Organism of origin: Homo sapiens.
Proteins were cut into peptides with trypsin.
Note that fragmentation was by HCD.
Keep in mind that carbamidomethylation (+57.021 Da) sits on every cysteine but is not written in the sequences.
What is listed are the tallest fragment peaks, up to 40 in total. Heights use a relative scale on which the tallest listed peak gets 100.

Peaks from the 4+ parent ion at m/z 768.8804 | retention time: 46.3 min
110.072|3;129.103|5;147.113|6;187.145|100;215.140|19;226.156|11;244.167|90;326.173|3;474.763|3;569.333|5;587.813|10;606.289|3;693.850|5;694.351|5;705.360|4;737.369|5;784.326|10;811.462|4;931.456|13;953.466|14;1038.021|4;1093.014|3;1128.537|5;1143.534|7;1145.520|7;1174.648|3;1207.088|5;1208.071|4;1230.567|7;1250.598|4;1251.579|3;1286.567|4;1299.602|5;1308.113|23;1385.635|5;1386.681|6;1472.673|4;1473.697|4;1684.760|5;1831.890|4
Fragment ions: 147.113 y1 +K, 244.167 y2 +P, 569.333 y5 +PID, 811.462 y7 +LE, 474.763 y8++ +H, 587.813 y10++ +PE, 1386.681 y12 +PD, 693.850 y12++, 737.369 y13++ +S, 1038.021 y18++, 953.466 y26+++, 215.140 b2 +TL, 129.103 y1-H2O, 226.156 y2-H2O, 1831.890 y16-NH3, 187.145 a2, 326.173 int(PID), 606.289 int(PEHLE), 110.072 imm. H, 694.351 y12++ isotope
Best match: TLN(+0.98)SSAASQHPEYLVSPDPEHLEPIDPK 0.55; else TLNSSAASQ(+0.98)HPEYLVSPDPEHLEPIDPK 0.30
Localization is not certain.
Organism: Homo sapiens